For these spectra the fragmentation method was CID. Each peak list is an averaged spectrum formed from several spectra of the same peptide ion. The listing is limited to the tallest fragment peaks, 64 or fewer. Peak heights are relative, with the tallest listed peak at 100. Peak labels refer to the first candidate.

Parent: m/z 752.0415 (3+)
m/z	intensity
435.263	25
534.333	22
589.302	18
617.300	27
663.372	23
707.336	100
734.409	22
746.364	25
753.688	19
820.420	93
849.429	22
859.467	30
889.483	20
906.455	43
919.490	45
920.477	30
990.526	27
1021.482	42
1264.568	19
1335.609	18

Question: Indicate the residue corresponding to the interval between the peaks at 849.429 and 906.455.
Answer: For a gap of 57.026, the match is glycine (G), with residue mass 57.021.

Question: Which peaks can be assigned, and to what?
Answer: y3 +FIR 435.26, y4 +V 534.33, y5 +E 663.37, y6 +A 734.41, y7 +D 849.43, y8 +G 906.46, y9 +D 1021.48, y11 +NE 1264.57, y12 +A 1335.61, b7 707.34, b8 +I 820.42, b9 +V 919.49, b10 +A 990.53, b12^2+ +NE 617.30, prec-NH3^3+ 746.36

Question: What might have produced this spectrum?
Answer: HLGDLGNIVANEDGDAEVFIR (secure)

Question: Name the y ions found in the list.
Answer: y3, y4, y5, y6, y7, y8, y9, y11 and y12.

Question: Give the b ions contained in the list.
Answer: b7, b8, b9, b10 and b12.

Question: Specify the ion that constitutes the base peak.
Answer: The ion b7 gives the peak at m/z 707.336; it corresponds to the first 7 residues (HLGDLGN), charge 1+.